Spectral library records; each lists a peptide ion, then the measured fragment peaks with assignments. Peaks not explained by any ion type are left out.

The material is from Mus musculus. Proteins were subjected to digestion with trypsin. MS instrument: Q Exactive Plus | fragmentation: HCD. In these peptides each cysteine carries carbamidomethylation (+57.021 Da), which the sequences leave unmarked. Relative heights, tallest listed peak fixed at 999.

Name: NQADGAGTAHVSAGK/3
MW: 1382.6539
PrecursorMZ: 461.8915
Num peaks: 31
101.071 196 Imm-Q
110.072 999 Imm-H
129.103 821 y1-H2O
130.087 303 y1-NH3
147.113 532 y1
173.092 126 y4-NH3++
186.124 76 y2-H2O
187.108 121 y2-NH3
204.134 245 y2
226.082 457 b2-NH3
243.109 404 b2
244.092 293 ADG internal
275.172 149 y3
287.135 91 GAGT internal
297.119 94 b3-NH3
299.668 90 y6++
314.146 63 b3
362.204 466 y4
414.223 358 y9++
449.741 83 y10++
469.250 142 y11-H2O++
478.253 231 y11++
526.760 77 y12-H2O++
535.765 236 y12++
571.285 76 y13++
598.332 274 y6
669.368 264 y7
770.416 94 y8
809.424 91 y9-H2O
827.436 431 y9
955.493 68 y11
Certainty: confident

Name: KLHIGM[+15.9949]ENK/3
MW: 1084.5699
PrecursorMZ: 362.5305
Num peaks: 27
84.045 115 Imm-E-H2O
84.081 999 Imm-K-NH3
86.097 829 Imm-L/I
87.056 52 Imm-N
101.108 19 a1
102.056 86 Imm-E
104.053 114 Imm-M
110.072 485 Imm-H
129.103 486 y1-H2O
130.087 213 y1-NH3
131.081 49 y2++
147.113 278 y1
244.128 37 y2-NH3
261.156 95 y2
266.666 29 b5-NH3++
340.186 15 b6-NH3++
364.234 29 LHI internal
372.188 39 y3-H2O
379.246 87 b3
390.198 27 y3
422.703 13 y7++
473.238 34 y4-CH4SO
530.258 136 y5-CH4SO
532.324 16 b5-NH3
594.258 117 y5
643.339 40 y6-CH4SO
707.335 50 y6
Certainty: confident

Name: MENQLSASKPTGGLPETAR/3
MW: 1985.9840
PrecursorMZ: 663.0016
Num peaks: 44
171.113 35 GL internal
175.119 77 y1
198.123 54 SK-H2O internal
216.134 213 SK internal
226.082 85 EN-H2O internal
226.157 14 KP internal
233.095 198 a2
243.108 190 NQ internal
244.094 21 EN internal
261.090 213 b2
287.150 77 y5++
347.202 58 y3
354.139 39 ENQ-H2O internal
356.192 85 NQL internal
359.195 22 LSAS internal
372.149 33 ENQ internal
374.206 24 SASK internal
375.133 86 b3
426.237 24 PTGGL internal
476.249 29 y4
499.766 63 y10++
503.191 81 b4
556.275 27 y5-NH3
563.814 45 y11++
573.298 384 y5
607.333 27 y12++
616.274 36 b5
642.842 43 y13++
677.356 28 y14-H2O++
686.367 176 y14++
742.903 96 y15++
743.405 131 y7
798.424 41 y16-NH3++
800.423 150 y8
806.935 22 y16++
863.959 71 y17++
901.473 107 y9
928.484 31 y18++
980.512 50 y10-H2O
998.525 999 y10
1126.615 49 y11
1213.653 45 y12
1284.681 28 y13
1371.719 48 y14
Certainty: confident